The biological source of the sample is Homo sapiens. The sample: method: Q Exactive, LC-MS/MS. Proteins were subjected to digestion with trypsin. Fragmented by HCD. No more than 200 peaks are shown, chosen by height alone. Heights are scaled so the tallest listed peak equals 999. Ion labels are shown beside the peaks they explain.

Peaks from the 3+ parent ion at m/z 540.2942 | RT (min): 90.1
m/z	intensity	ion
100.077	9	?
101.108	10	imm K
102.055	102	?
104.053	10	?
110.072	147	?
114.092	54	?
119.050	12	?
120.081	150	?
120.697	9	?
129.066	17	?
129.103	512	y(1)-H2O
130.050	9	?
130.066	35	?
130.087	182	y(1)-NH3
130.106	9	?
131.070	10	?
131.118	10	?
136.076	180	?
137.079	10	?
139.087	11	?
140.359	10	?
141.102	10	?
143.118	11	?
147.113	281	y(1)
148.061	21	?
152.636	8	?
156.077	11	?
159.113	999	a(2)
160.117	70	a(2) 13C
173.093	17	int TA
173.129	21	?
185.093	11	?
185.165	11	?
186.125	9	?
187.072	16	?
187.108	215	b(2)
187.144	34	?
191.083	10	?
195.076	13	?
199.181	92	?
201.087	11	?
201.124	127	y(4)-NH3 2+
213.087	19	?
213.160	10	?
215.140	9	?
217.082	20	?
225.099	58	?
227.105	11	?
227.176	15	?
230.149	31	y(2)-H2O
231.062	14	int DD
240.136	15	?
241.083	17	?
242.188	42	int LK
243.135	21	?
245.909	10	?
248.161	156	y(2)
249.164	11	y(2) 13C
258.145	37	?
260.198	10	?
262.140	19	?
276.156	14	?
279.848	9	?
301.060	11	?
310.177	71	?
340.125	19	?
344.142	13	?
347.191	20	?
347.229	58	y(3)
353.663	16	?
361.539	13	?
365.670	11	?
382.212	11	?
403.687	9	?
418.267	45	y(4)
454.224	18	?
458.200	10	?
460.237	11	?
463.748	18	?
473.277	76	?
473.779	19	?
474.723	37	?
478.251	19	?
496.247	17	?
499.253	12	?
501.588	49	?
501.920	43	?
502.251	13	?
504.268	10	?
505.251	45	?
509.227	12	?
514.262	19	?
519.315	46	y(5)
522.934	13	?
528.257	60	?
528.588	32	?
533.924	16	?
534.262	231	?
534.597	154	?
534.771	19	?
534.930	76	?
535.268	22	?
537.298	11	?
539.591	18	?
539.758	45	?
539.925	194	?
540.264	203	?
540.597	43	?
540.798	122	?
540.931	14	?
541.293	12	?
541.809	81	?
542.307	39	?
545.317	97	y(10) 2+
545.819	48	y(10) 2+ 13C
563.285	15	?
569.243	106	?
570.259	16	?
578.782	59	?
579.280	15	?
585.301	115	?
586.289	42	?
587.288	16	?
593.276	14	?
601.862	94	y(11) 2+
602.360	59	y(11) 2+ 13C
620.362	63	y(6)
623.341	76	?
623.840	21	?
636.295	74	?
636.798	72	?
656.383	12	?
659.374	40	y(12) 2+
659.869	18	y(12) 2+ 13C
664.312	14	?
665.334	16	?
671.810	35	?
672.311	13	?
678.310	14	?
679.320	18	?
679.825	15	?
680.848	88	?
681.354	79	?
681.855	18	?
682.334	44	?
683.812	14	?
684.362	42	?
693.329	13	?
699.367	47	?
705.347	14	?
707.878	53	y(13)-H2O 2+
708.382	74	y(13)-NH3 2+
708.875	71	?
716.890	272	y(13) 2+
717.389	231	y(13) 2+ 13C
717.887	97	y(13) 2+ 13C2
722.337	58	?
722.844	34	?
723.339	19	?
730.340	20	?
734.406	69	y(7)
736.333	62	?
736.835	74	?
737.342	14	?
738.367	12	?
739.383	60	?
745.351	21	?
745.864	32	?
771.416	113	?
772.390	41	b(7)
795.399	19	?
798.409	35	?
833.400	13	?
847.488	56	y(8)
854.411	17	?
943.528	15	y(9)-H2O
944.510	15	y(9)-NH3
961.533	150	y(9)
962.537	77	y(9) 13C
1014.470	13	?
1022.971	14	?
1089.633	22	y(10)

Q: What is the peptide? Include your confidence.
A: SVDDLKNLNTTAVTK
Conf.: almost certain

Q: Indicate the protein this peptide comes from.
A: Cytochrome P450 2C8 (CYP2C8, P10632), residues 460 to 474.